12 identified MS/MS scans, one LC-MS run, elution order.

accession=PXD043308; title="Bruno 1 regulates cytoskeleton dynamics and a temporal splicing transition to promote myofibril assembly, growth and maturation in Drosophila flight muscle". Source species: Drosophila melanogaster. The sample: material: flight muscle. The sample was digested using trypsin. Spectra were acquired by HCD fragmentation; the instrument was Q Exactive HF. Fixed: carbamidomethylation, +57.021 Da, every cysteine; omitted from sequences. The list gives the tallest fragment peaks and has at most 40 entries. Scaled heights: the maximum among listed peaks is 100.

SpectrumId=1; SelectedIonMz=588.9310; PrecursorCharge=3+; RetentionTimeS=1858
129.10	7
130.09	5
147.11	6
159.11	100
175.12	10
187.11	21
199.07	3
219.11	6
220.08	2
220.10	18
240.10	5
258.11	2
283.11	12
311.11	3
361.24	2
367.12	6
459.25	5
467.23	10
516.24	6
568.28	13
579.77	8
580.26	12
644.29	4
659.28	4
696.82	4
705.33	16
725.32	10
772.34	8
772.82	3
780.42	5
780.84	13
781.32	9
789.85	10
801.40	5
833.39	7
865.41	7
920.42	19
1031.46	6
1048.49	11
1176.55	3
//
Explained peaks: 159.11 -> a2, 175.12 -> y1, 187.11 -> b2, 240.10 -> int. EQ-H2O, 258.11 -> int. EQ, 467.23 -> y3, 516.24 -> y8-NH3 2+, 568.28 -> y4, 579.77 -> y9-H2O 2+, 580.26 -> y9-NH3 2+, 644.29 -> y10-H2O 2+, 696.82 -> y11 2+, 705.33 -> y5, 725.32 -> y12 2+, 780.84 -> y13-H2O 2+, 789.85 -> y13 2+, 833.39 -> y6, 920.42 -> y7, 1031.46 -> y8-NH3, 1048.49 -> y8, 1176.55 -> y9
Shortlist:
1. SVEGSEQQSQHTYER (0.99)
Mods: none
Chemical formula: C71H109N23O30
Precursor mass error: +0.1 ppm
Cleavages seen: 11 of 14
Species: Drosophila melanogaster

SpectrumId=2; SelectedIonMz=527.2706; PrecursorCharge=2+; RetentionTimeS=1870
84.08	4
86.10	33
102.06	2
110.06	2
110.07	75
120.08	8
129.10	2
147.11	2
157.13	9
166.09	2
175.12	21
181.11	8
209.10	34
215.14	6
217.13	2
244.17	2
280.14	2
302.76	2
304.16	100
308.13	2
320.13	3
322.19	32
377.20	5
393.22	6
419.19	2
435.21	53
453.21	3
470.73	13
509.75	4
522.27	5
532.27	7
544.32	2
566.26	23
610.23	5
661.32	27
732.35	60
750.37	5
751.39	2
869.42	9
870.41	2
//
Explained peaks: 86.10 -> immonium L/I, 102.06 -> immonium E, 110.07 -> immonium H, 157.13 -> a2, 175.12 -> y1, 181.11 -> int. AH-CO, 209.10 -> int. AH, 280.14 -> int. AHA, 304.16 -> y2, 322.19 -> b3, 393.22 -> b4, 419.19 -> y3, 435.21 -> y7 2+, 470.73 -> y8 2+, 522.27 -> b5, 532.27 -> y4, 661.32 -> y5, 732.35 -> y6, 750.37 -> b7, 869.42 -> y7
Shortlist:
1. LAHAELDER (0.99)
Mods: none
Chemical formula: C44H72N14O16
Precursor mass error: +1.5 ppm
Cleavages seen: 8 of 8

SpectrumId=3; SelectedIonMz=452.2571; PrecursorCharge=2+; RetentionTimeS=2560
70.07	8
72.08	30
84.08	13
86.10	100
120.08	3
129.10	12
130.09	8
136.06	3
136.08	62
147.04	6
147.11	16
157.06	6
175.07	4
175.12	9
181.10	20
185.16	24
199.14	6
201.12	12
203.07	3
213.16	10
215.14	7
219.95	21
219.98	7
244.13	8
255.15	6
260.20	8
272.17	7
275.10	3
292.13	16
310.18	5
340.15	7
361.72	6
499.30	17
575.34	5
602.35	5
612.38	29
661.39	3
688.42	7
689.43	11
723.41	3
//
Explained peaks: 70.07 -> immonium P, 86.10 -> immonium L/I, 136.08 -> immonium Y, 175.12 -> y1, 255.15 -> y2-NH3, 272.17 -> y2, 275.10 -> b2-NH3, 292.13 -> b2, 499.30 -> y4, 612.38 -> y5, 723.41 -> y6-NH3
Shortlist:
1. YQILNPR (0.98)
Mods: none
Chemical formula: C41H66N12O11
Precursor mass error: +2.5 ppm
Cleavages seen: 4 of 6
Species: Drosophila melanogaster

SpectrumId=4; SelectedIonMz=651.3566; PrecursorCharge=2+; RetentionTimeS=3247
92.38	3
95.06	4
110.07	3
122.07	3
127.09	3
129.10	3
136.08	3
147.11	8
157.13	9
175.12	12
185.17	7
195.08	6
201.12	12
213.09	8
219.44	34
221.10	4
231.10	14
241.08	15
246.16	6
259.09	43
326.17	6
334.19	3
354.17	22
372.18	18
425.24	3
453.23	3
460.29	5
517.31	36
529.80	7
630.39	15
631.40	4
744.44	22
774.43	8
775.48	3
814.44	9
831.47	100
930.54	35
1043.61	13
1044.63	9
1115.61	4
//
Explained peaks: 175.12 -> y1, 231.10 -> a2, 241.08 -> b2-H2O, 246.16 -> y2, 259.09 -> b2, 354.17 -> b3-H2O, 372.18 -> b3, 453.23 -> b4-H2O, 460.29 -> y4, 517.31 -> y5, 630.39 -> y6, 744.44 -> y7, 814.44 -> y8-NH3, 831.47 -> y8, 930.54 -> y9, 1043.61 -> y10
Shortlist:
1. EELVSNLGTIAR (0.99)
Mods: none
Chemical formula: C55H96N16O20
Precursor mass error: -0.0 ppm
Cleavages seen: 9 of 11
Species: Drosophila melanogaster

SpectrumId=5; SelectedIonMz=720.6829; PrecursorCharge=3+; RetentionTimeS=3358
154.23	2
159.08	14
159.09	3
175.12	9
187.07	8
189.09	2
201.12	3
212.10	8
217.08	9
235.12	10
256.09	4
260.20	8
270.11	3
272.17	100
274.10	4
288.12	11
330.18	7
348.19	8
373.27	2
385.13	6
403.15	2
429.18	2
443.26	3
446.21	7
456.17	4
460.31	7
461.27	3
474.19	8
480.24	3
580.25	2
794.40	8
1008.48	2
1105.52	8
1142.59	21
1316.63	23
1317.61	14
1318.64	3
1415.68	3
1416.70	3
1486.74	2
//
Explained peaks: 159.08 -> a2, 175.12 -> y1, 187.07 -> b2, 189.09 -> int. SE-CO, 212.10 -> int. PN, 217.08 -> int. SE, 235.12 -> int. PH, 256.09 -> b3-H2O, 270.11 -> int. ASE-H2O, 272.17 -> y2, 274.10 -> b3, 288.12 -> int. ASE, 385.13 -> b4-H2O, 403.15 -> b4, 456.17 -> b5-H2O, 474.19 -> b5, 794.40 -> y14 2+, 1142.59 -> y10
Shortlist:
1. DASEAVPNPHPDLFVSPDPR (0.90)
Mods: none
Chemical formula: C95H142N26O32
Precursor mass error: -0.7 ppm
Cleavages seen: 8 of 19
Species: Drosophila melanogaster

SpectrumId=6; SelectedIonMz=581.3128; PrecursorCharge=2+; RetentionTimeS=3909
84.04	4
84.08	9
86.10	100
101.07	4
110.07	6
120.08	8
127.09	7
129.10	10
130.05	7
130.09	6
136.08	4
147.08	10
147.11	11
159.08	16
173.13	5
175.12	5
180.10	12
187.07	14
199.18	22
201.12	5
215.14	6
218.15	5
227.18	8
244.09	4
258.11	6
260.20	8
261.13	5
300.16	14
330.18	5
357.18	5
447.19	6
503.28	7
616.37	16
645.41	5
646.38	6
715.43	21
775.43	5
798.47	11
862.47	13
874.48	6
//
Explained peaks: 84.04 -> immonium E-H2O, 84.08 -> immonium K-NH3, 86.10 -> immonium L/I, 129.10 -> y1-H2O, 130.09 -> y1-NH3, 147.11 -> y1, 159.08 -> a2, 187.07 -> b2, 244.09 -> int. NE, 260.20 -> y2, 261.13 -> int. LM[Oxidation], 300.16 -> b3, 357.18 -> int. LNE, 447.19 -> b4, 503.28 -> y4, 616.37 -> y5, 715.43 -> y6, 798.47 -> y7-CH4SO, 862.47 -> y7
Shortlist:
1. DALM[Oxidation]VLNELK (0.99)
Mods: oxidation on M4
Chemical formula: C50H88N12O17S
Precursor mass error: -0.1 ppm
Cleavages seen: 7 of 9
Species: Drosophila melanogaster

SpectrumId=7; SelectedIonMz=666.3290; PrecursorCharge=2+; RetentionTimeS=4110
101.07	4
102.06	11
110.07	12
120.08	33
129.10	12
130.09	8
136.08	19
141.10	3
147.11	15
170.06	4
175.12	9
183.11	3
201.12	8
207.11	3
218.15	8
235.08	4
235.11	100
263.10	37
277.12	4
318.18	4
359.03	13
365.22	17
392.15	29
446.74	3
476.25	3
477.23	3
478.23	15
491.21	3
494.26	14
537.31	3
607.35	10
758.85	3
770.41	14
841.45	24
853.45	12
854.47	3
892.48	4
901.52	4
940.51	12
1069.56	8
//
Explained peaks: 102.06 -> immonium E, 120.08 -> immonium F, 129.10 -> y1-H2O, 130.09 -> y1-NH3, 136.08 -> immonium Y, 147.11 -> y1, 201.12 -> y2-NH3, 218.15 -> y2, 235.11 -> a2, 263.10 -> b2, 277.12 -> int. FE, 365.22 -> y3, 392.15 -> b3, 476.25 -> y4-H2O, 477.23 -> y4-NH3, 491.21 -> b4, 494.26 -> y4, 607.35 -> y5, 770.41 -> y6, 841.45 -> y7, 940.51 -> y8, 1069.56 -> y9
Shortlist:
1. DFEVAYIEFAK (0.99)
Mods: none
Chemical formula: C64H90N12O19
Precursor mass error: -0.8 ppm
Cleavages seen: 9 of 10
Species: Drosophila melanogaster

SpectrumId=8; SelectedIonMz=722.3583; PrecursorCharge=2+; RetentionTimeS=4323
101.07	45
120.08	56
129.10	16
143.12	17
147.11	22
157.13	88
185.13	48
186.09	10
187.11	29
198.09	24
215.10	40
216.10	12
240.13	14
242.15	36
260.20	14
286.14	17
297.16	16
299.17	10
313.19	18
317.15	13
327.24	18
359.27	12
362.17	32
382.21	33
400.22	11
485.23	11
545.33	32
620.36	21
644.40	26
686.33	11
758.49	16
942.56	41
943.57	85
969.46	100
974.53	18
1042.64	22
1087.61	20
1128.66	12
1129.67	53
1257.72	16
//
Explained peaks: 120.08 -> immonium F, 187.11 -> a2, 215.10 -> b2, 362.17 -> b3, 485.23 -> y7 2+, 686.33 -> y5, 969.46 -> y7
Shortlist:
1. DVFLPWYNAYR (0.90)
Mods: none
Chemical formula: C71H94N16O17
Precursor mass error: +2.6 ppm
Cleavages seen: 4 of 10
Species: Drosophila melanogaster

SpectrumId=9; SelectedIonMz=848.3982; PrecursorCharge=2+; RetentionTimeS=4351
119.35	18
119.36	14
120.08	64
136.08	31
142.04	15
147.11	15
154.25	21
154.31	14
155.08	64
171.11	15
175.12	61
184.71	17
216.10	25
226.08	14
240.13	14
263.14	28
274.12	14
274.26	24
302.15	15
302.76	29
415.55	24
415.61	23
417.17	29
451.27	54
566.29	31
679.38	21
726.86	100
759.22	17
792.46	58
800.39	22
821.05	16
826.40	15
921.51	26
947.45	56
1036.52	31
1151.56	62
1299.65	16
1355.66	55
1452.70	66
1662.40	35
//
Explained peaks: 120.08 -> immonium F, 136.08 -> immonium Y, 155.08 -> int. PG, 175.12 -> y1, 216.10 -> a2, 226.08 -> b2-H2O, 302.15 -> int. PGF, 417.17 -> int. PGFD, 451.27 -> y3, 566.29 -> y4, 679.38 -> y5, 726.86 -> y12 2+, 792.46 -> y6, 921.51 -> y7, 1036.52 -> y8, 1151.56 -> y9, 1452.70 -> y12
Shortlist:
1. NEPGFDDELLDYIR (0.99)
Mods: none
Chemical formula: C75H110N18O27
Precursor mass error: +1.8 ppm
Cleavages seen: 9 of 13
Species: Drosophila melanogaster

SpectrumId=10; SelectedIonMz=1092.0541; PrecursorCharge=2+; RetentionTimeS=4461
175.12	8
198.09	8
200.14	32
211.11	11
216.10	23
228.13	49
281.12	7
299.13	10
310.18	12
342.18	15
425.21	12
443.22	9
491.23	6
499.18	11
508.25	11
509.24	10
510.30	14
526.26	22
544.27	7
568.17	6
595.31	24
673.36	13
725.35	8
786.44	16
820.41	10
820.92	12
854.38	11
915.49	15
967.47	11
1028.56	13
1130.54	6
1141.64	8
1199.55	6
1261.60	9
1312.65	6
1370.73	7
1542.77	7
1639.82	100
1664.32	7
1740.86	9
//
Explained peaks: 198.09 -> int. NT-H2O, 200.14 -> a2, 211.11 -> b2-NH3, 216.10 -> int. NT, 228.13 -> b2, 310.18 -> y2, 342.18 -> b3, 425.21 -> b4-H2O, 443.22 -> b4, 499.18 -> int. PGDND, 510.30 -> y4, 526.26 -> b5-H2O, 544.27 -> b5, 673.36 -> y5, 786.44 -> y6, 820.41 -> y14 2+, 915.49 -> y7, 1028.56 -> y8, 1141.64 -> y9, 1370.73 -> y11, 1542.77 -> y13, 1639.82 -> y14, 1740.86 -> y15
Shortlist:
1. NLNTTPGDNDLLELYSLYK (0.90)
Mods: none
Chemical formula: C97H151N23O34
Precursor mass error: +6.5 ppm
Cleavages seen: 13 of 18
Species: Drosophila melanogaster

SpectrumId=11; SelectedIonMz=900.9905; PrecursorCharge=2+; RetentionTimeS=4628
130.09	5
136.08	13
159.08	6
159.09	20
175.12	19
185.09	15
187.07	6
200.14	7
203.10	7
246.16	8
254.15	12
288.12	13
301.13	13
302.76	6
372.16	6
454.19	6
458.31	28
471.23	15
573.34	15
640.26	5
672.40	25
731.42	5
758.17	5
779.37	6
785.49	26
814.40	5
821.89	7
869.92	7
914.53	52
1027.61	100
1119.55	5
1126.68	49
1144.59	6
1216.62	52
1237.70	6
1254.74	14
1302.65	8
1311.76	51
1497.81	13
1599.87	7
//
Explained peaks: 159.08 -> int. TG, 175.12 -> y1, 185.09 -> b2-H2O, 187.07 -> int. GE, 203.10 -> b2, 246.16 -> y2, 288.12 -> int. TGE, 458.31 -> y4, 573.34 -> y5, 672.40 -> y6, 785.49 -> y7, 914.53 -> y8, 1027.61 -> y9, 1126.68 -> y10, 1254.74 -> y11, 1311.76 -> y12
Shortlist:
1. TTTGEGQVLEIVDLVAR (0.99)
Mods: none
Chemical formula: C77H133N21O28
Precursor mass error: +2.0 ppm
Cleavages seen: 12 of 16
Species: Drosophila melanogaster

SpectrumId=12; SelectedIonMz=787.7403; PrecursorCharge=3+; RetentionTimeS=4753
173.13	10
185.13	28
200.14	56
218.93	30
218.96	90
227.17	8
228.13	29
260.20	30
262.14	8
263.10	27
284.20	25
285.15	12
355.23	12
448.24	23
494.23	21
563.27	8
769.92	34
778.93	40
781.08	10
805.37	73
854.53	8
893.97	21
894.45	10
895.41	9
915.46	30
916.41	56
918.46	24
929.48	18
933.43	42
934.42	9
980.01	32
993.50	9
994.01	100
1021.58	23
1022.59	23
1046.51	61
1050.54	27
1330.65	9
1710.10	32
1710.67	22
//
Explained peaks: 262.14 -> y2, 263.10 -> b2, 285.15 -> int. LGN, 355.23 -> int. IIQ, 448.24 -> y4, 563.27 -> y5, 805.37 -> y8, 916.41 -> y9-NH3, 918.46 -> b8, 933.43 -> y9, 1046.51 -> y10, 1330.65 -> y13
Shortlist:
1. FDVETINVLGNIIQGNADSVDK (0.90)
Mods: none
Chemical formula: C102H165N27O37
Precursor mass error: +5.5 ppm
Cleavages seen: 9 of 21
Species: Drosophila melanogaster